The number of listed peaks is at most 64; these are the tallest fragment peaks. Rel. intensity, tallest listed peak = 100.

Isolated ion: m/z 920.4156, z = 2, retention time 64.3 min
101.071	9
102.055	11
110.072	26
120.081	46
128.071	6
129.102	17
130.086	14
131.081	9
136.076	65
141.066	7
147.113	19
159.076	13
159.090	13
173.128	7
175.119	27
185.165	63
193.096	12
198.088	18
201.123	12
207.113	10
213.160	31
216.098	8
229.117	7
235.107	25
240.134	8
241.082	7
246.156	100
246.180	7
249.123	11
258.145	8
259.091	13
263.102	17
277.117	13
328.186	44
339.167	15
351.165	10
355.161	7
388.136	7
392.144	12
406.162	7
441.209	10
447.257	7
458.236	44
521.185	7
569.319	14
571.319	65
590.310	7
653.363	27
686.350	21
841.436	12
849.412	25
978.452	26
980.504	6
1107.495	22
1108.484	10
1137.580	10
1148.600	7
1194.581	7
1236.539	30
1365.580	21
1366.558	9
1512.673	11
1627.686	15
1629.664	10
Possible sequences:
  LVDFEEEEYDLPDAR - 99%
PTMs: none | Chemical formula: C81H118N18O31 | Calculated monoisotopic mass: 1838.8210 Da | Precursor error: -2.4 ppm | Matched intensity: 68% | Bonds covered: 12 of 14 | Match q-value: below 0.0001 | Protein match: Protein Aatf (Aatf, Q9VM95) | Position in protein: 42-56 | Taxon: Drosophila melanogaster | Observed mass: 1838.817 Da | Order not shown by the fragments: L1-V2, P12-D13
Fragment assignments: y(2) at 246.16, y(5) at 571.32, Imm-Y at 136.08, a(2) at 185.17, Imm-F at 120.08, b(3) at 328.19, y(4) at 458.24, b(2) at 213.16, y(10) at 1236.54, y(1) at 175.12, y(8) at 978.45, y(7) at 849.41, DF-CO internal at 235.11, y(9) at 1107.50, y(6) at 686.35, y(11) at 1365.58, DF internal at 263.10, y(13) at 1627.69, EE internal at 259.09, FE internal at 277.12, DFE internal at 392.14, DL-CO internal at 201.12, FE-CO internal at 249.12, Imm-E at 102.06, y(4)-NH3 at 441.21, EEE internal at 388.14, DL internal at 229.12, EE-H2O internal at 241.08, DFEE internal at 521.19, FEE internal at 406.16

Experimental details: In terms of species, the sample is from Drosophila melanogaster. Peptides were generated by digestion with trypsin. Spectra were acquired by HCD fragmentation; the instrument was Q Exactive.